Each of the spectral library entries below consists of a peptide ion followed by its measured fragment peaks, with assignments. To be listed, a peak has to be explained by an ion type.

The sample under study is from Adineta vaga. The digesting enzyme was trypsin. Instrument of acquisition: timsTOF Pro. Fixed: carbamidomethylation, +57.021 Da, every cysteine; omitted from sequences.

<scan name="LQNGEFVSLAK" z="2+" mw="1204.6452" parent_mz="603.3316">
<mz>225.1261 242.1498 301.1139 331.2339 339.1673 356.1941 418.2677 517.3373 537.7839 538.2837 664.4059 689.3242 793.4454 850.4717 946.5035 947.4854 964.5107 1075.5420 1092.5658</mz>
<intensity>5 6 5 6 5 6 38 20 21 32 40 4 19 45 5 13 100 13 6</intensity>
<annotation>"b2-NH3" "b2" "internal NGE" "y3" "b3-NH3" "b3" "y4" "y5" "y10-H2O²⁺" "y10-NH3²⁺" "y6" "b6" "y7" "y8" "y9-H2O" "y9-NH3" "y9" "y10-NH3" "y10"</annotation>
</scan>
Confidence in the match: confident, 99%

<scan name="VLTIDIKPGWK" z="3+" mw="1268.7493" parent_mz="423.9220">
<mz>330.1675 333.1910 390.2124 422.2461 443.2519 454.2639 478.7864 487.2667 529.3076 615.3641 728.4459 843.4718 956.5724 1039.6013 1057.5874</mz>
<intensity>15 11 10 7 17 6 12 89 6 37 50 100 14 5 7</intensity>
<annotation>"internal TID" "y2" "y3" "y7²⁺" "internal LTID" "internal DIKP" "y8²⁺" "y4" "y9²⁺" "y5" "y6" "y7" "y8" "y9-H2O" "y9"</annotation>
</scan>
Confidence in the match: confident, 99%